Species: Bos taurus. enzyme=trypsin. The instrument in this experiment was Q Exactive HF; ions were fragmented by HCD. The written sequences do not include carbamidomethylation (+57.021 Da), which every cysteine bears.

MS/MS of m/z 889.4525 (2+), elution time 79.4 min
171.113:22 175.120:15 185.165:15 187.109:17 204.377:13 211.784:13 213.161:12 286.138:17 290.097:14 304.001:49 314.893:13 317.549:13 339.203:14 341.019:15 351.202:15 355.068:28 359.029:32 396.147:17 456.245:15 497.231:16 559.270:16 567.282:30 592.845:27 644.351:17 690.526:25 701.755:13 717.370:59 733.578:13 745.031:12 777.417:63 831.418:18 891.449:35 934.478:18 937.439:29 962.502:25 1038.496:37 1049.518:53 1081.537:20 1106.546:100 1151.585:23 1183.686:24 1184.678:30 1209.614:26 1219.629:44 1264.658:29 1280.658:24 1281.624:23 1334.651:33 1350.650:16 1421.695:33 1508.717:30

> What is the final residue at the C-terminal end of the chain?
K, lysine.

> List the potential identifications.
IGVSSDLGSANPLSEGFK (secure)

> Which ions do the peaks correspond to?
{"y11": 1106.546, "y7": 777.417, "y10": 1049.518, "y12": 1219.629, "y8": 891.449, "y13": 1334.651, "y14": 1421.695, "y5": 567.282, "y15": 1508.717, "y9": 962.502, "b14-H2O": 1280.658, "b14-NH3": 1281.624, "b2": 171.113, "b12-NH3": 1081.537, "int DLG": 286.138, "int VS": 187.109, "b6": 559.270, "y3": 351.202, "b4-H2O": 339.203, "int SSD": 290.097}

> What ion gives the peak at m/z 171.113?
The ion b2 gives the peak at m/z 171.113; it corresponds to the first 2 residues (IG), charge 1+.

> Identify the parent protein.
Nuclear pore complex protein Nup153 (NUP153, A0A3Q1MAS6), residues 936 to 953.

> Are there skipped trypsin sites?
There are none.

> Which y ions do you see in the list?
y3, y5, y7, y8, y9, y10, y11, y12, y13, y14 and y15.